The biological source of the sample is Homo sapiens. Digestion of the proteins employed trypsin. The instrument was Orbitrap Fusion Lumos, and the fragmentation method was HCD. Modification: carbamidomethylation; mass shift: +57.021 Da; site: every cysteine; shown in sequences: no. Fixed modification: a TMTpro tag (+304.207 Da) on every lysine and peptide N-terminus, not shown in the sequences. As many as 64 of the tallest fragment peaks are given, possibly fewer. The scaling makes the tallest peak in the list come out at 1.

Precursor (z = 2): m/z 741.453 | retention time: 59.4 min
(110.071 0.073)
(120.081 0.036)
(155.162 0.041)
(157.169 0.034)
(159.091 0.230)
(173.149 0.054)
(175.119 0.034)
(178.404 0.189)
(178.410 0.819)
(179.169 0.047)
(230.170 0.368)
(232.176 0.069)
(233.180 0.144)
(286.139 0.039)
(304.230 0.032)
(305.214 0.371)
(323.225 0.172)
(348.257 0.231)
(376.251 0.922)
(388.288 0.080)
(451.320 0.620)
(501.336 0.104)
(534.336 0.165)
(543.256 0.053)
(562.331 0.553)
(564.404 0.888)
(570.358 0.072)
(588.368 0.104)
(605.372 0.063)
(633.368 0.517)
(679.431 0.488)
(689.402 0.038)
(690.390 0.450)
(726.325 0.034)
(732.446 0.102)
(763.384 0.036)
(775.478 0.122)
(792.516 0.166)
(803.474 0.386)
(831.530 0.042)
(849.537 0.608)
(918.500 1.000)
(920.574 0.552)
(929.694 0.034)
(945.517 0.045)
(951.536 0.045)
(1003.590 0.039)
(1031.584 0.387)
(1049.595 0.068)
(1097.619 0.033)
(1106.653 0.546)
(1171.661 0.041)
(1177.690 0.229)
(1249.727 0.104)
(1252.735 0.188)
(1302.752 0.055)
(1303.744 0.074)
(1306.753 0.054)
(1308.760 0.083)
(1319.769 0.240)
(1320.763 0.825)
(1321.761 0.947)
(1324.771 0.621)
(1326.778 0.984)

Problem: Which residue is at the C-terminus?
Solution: K = lysine.

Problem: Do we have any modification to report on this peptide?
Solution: No, nothing to report.

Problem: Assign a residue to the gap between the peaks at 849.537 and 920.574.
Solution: The distance between the peaks is 71.037, which fits the residue mass of alanine (A), 71.037.

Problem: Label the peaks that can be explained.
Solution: {"918.500": "b6", "376.251": "b1", "564.404": "y2", "451.320": "y1", "849.537": "y5", "562.331": "b2", "920.574": "y6", "1106.653": "y7", "633.368": "b3", "679.431": "y3", "690.390": "b4", "1031.584": "b7", "803.474": "b5", "305.214": "tag ion", "348.257": "a1", "159.091": "Imm-W", "792.516": "y4", "534.336": "a2", "775.478": "a5", "732.446": "parent-H2O++", "605.372": "a3", "831.530": "y5-H2O", "286.139": "internal GID", "1003.590": "a7"}

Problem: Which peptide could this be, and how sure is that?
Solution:
1. AWAGIDLK, 99%

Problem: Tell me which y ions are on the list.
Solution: y1, y2, y3, y4, y5, y6 and y7.

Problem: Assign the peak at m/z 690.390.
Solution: m/z 690.390 corresponds to b4, i.e. the first 4 residues (AWAG), charge 1+.